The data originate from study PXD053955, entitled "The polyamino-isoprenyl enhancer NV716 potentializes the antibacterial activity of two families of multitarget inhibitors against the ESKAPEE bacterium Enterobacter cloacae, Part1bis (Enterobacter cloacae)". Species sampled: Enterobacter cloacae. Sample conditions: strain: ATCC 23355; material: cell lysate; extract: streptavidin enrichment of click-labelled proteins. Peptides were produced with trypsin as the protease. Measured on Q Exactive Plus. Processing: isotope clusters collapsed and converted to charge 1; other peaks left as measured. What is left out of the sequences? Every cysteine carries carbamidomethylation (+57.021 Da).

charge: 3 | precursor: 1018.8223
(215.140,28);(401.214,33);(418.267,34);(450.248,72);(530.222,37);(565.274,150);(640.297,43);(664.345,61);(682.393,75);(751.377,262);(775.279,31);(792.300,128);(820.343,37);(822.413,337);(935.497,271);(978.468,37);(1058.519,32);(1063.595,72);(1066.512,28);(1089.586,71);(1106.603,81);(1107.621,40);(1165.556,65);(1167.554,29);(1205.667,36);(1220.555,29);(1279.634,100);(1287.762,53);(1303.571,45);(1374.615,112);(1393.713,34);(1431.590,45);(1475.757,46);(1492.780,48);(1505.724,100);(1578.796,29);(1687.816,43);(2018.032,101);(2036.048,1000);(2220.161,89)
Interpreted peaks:
m/z 215.140: int(IT)
m/z 450.248: y3
m/z 565.274: y4
m/z 664.345: y5
m/z 751.377: y6
m/z 775.279: b7-NH3
m/z 792.300: b7
m/z 822.413: y7
m/z 935.497: y8
m/z 1106.603: y9
m/z 1205.667: y10
m/z 1431.590: b14-H2O
m/z 1475.757: y13-NH3
m/z 1492.780: y13
Possible identities:
- MMSGQEQPDSGSITLGETVK[+43.0058]LASVDQFR - 40%
Observed mass: 3053.445 Da